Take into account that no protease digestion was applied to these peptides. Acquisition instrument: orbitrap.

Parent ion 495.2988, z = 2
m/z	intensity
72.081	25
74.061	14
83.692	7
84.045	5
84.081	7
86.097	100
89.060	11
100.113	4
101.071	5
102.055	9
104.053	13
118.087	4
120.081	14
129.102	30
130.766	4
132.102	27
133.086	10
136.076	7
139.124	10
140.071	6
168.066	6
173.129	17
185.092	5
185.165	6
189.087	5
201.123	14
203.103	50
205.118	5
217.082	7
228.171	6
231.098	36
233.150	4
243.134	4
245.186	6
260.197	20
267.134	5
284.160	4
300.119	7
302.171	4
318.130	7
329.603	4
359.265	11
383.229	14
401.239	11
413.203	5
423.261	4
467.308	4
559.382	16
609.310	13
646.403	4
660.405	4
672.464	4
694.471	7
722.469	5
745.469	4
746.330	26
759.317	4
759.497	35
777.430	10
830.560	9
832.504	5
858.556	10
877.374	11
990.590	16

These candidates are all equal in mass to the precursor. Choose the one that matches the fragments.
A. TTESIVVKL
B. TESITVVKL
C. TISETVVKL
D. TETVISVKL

Option B: TESITVVKL. Ion types: b and y; matched: 4 for A, 8 for B, 5 for C and 6 for D.

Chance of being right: 99%
Annotated peaks: 86.097 is immonium L/I, 203.103 is a2, 231.098 is b2, 759.497 is y7, 132.102 is y1, 72.081 is immonium V, 260.197 is y2, 173.129 is int. SI-CO, 559.382 is y5, 74.061 is a1, 201.123 is int. SI, 401.239 is int. SITV, 359.265 is y3, 102.055 is immonium E, 300.119 is b3-H2O, 318.130 is b3, 84.081 is immonium K-NH3, 217.082 is int. ES, 228.171 is int. VK, 189.087 is int. ES-CO, 84.045 is immonium E-H2O, 413.203 is b4-H2O, 302.171 is int. SIT, 284.160 is int. SIT-H2O, 672.464 is y6